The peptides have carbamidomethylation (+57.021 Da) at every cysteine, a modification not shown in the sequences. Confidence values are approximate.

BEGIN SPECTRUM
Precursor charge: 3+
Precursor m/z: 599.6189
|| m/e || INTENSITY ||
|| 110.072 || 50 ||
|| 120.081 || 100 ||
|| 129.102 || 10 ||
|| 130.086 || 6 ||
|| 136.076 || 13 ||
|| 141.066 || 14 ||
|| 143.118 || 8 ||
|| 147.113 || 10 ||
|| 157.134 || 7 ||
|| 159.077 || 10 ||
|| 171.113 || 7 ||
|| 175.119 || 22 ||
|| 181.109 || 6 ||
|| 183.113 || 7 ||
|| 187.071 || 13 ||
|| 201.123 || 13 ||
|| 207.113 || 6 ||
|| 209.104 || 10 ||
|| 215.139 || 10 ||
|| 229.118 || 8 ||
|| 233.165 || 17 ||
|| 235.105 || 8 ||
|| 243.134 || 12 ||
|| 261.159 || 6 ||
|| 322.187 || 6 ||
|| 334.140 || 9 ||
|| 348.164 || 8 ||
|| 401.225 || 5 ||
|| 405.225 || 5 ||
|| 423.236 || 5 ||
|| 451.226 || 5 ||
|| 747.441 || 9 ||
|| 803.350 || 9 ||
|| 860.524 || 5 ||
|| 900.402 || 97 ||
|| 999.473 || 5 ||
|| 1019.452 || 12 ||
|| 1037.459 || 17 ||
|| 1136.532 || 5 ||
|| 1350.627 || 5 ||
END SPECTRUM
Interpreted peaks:
mz,ion
110.072,imm(H)
120.081,imm(F)
136.076,imm(Y)
159.077,a2
175.119,y1
181.109,internal AH-CO
187.071,b2
209.104,internal AH
215.139,internal IE-CO
233.165,internal FI-CO
243.134,internal IE
261.159,internal FI
322.187,internal LAH
334.140,b3
803.350,y6
900.402,y7
1019.452,y8-H2O
1037.459,y8
1350.627,y11
Proposed peptide: ADFIELAHPASYFCR [confident, 99%]
Monoisotopic mass: 1795.8352 Da
Precursor error: -0.2 ppm
Bond coverage: 7 of 14
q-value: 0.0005
Residues whose order the peaks leave open: A1-D2, E5-A7, A10-C14

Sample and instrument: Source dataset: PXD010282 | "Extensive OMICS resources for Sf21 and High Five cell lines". The study's record names Spodoptera frugiperda and Trichoplusia ni. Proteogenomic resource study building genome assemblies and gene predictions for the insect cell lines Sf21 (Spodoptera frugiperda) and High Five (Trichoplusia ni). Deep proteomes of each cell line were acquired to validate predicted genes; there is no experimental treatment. Sample details: strain: Sf21; material: cells; extract: tryptic peptides, high pH reversed-phase prefractionated; method: MaxQuant Andromeda peak list, HCD FTMS. The enzyme used for digestion was trypsin. Processing: isotope clusters collapsed and converted to charge 1; other peaks left as measured.